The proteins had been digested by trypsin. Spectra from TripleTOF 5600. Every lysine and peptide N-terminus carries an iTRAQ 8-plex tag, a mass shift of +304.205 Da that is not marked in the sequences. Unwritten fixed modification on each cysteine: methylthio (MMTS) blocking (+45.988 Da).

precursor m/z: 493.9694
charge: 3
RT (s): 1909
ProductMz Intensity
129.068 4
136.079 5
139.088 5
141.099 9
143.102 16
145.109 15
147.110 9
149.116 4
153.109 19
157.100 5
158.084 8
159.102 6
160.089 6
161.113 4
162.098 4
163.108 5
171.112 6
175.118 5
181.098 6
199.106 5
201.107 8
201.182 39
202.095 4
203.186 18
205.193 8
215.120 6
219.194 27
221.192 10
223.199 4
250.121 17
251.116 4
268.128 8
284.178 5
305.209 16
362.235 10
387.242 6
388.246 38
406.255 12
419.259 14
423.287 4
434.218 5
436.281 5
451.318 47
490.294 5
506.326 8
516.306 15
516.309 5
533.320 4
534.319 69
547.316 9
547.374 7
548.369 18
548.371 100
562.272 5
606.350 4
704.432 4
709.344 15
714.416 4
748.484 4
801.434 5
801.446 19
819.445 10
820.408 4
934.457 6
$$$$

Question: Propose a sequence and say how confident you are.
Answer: TQPTSLPK (99%)

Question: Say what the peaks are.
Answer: 406.255 b1, 451.318 y1, 506.326 a2, 516.309 b2-H2O, 534.319 b2, 548.371 y2, 714.416 b4-H2O, 748.484 y4, 801.446 b5-H2O, 819.445 b5

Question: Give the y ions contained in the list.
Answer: y1, y2 and y4.

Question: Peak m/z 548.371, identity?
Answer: It is y2 at m/z 548.371: the last 2 residues (PK), charge 1+.

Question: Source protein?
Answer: Microtubule-associated protein 4 (MAP4, P27816), residues 719 to 726.

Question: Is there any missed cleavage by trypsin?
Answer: Zero missed sites.